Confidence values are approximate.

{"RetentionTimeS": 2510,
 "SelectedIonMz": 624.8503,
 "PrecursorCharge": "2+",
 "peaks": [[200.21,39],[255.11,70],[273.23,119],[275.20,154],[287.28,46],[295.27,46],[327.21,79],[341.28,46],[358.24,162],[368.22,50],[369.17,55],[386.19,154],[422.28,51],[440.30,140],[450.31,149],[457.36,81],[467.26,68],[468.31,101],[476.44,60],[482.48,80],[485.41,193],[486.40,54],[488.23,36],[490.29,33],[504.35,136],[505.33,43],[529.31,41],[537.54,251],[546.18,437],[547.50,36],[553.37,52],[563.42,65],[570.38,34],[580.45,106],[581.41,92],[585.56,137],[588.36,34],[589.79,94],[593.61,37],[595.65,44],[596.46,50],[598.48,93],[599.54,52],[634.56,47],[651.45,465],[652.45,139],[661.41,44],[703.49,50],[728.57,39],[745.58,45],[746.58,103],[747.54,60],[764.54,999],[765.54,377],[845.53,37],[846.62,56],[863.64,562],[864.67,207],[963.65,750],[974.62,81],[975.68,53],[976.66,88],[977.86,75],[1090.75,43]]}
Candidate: GTNLVLFNDKK (confidence 99%)
Modifications: none
Elemental formula: C56H93N15O17
Calculated mass: 1247.6874 Da
Bonds covered: 8 of 10
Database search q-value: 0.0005
Precursor neutral mass: 1247.686 Da
Order not fixed by the main ion series: N8-D9
Labelled peaks: 764.54 [y6], 863.64 [y7], 651.45 [y5], 546.18 [y9++], 765.54 [y6 iso1], 864.67 [y7 iso1], 485.41 [b5], 358.24 [a4], 275.20 [y2], 386.19 [b4], 652.45 [y5 iso1], 504.35 [y4], 273.23 [b3], 580.45 [b6-H2O], 746.58 [y6-H2O], 468.31 [b5-NH3], 598.48 [b6], 976.66 [y8], 974.62 [b9], 457.36 [a5], 255.11 [b3-H2O], 846.62 [y7-NH3], 975.68 [b9 iso1], 368.22 [b4-H2O], 596.46 [y10++], 745.58 [b7], 1090.75 [y9], 505.33 [y4 iso1], 728.57 [b7-NH3], 845.53 [y7-H2O]

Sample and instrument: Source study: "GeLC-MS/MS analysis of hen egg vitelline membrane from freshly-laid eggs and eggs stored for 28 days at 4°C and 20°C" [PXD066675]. Sample: Gallus gallus. Sample conditions: strain: Lohmann Tradition laying hens; material: egg vitelline membrane; time: 28 days storage; treatment: storage at 20 °C. Protease used: trypsin. Instrument | LTQ Orbitrap Velos. The fragment scans are low resolution (about ±0.5 m/z).